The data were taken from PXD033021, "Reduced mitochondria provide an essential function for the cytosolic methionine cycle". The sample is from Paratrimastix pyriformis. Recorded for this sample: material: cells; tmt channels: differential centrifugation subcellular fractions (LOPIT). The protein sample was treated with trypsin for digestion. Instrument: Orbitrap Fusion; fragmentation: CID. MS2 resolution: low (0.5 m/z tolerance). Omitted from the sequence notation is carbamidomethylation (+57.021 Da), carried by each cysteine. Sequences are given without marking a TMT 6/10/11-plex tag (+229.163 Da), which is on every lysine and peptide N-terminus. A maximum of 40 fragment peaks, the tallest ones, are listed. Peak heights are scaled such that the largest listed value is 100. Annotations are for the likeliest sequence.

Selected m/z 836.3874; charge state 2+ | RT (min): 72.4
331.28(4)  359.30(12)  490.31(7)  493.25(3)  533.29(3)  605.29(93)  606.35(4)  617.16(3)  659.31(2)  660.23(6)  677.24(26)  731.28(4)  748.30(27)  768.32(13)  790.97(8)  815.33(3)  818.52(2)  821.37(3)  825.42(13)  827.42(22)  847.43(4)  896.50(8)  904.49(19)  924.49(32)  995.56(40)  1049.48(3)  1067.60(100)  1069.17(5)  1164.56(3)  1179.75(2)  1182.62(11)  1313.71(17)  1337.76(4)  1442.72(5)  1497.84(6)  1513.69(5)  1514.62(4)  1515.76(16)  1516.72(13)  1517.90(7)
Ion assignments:
m/z 493.25: y4
m/z 677.24: y6 +PS
m/z 748.30: y7 +A
m/z 847.43: y8 +V
m/z 904.49: y9 +G
m/z 1067.60: y10 +Y
m/z 1182.62: y11 +D
m/z 1313.71: y12 +M
m/z 359.30: b1 +E
m/z 490.31: b2 +M
m/z 605.29: b3 +D
m/z 768.32: b4 +Y
m/z 825.42: b5 +G
m/z 924.49: b6 +V
m/z 995.56: b7 +A
m/z 1179.75: b9 +PS
m/z 1337.76: b11 +SA
m/z 1497.84: b12 +C
m/z 659.31: y6-H2O
m/z 660.23: y6-NH3
m/z 731.28: y7-NH3
m/z 1049.48: y10-H2O
m/z 1164.56: y11-H2O
m/z 331.28: a1
m/z 896.50: a6
m/z 827.42: precursor-H2O 2+
m/z 606.35: b3 iso1
Match: EMDYGVAPSSACR
How sure: 0.99
Mods: only the fixed ones; Chemical formula: C66[13C]4H111N18[15N]O24S2; Precursor mass error: +0.4 ppm; Bond coverage: 10 of 12; Protein: Uncharacterized protein (PAPYR_12269, A0ABQ8U244); Position in protein: 202-214; Precursor neutral mass: 1670.760 Da